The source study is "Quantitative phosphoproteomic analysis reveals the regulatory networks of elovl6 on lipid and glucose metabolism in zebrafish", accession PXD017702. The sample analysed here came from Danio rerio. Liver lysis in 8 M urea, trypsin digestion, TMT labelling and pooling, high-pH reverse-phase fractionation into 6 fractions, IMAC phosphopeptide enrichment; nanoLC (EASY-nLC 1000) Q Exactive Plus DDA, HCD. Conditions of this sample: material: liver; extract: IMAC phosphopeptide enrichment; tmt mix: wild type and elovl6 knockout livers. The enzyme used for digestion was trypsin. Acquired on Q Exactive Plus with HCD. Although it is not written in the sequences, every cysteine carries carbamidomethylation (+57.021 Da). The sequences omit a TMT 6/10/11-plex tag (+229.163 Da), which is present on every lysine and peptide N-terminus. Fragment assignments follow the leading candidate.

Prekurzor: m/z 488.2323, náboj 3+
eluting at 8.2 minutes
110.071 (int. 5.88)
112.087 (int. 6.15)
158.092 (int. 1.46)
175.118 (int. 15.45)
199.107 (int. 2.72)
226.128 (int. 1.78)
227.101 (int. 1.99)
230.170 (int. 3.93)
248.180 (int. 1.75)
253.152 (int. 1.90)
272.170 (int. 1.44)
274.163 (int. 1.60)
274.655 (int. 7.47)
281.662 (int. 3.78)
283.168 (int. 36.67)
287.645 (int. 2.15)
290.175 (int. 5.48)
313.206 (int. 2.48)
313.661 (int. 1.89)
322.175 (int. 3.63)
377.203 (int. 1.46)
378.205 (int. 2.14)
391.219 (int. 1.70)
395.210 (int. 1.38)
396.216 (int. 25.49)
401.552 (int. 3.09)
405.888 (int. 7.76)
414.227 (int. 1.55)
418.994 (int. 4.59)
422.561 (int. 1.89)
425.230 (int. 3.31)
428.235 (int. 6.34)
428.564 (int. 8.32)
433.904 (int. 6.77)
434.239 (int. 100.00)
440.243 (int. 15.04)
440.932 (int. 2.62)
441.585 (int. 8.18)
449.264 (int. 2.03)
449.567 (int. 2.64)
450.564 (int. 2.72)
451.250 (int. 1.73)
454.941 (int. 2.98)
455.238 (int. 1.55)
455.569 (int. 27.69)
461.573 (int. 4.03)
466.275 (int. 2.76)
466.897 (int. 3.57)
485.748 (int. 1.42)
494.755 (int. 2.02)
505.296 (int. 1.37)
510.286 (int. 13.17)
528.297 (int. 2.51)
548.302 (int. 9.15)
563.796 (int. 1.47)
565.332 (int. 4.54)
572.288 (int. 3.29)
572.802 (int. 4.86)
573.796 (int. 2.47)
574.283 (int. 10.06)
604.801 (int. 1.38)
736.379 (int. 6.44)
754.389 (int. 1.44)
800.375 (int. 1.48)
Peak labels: y1 175.118 | y4 565.332 | y4^2 283.168 | y6^2 396.216 | b1 377.203 | y1-NH3 158.092 | y2-H2O 313.206 | y3-NH3 451.250 | y3-NH3^2 226.128 | y4-NH3 548.302 | y4-NH3^2 274.655 | y8-H3PO4^2 494.755 | b3-H3PO4 574.283 | b5-H3PO4 800.375 | p-H3PO4^3 455.569 | p-CH4SO^3 466.897 | PHR internal 391.219 | H immonium 110.071 | R-NH3 immonium 112.087 | whole tag 230.170
Match: M(ox)QS(ph)PEPHRR [high, 99%]
Mods: oxidation on M1 and phosphorylation on S3 | Precursor mass error: -0.0 ppm | Bond coverage: 4 of 8 | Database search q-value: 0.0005 | Protein match: Pre-mRNA-splicing factor 38A (prpf38a, Q6DHU4) | Location: 207-215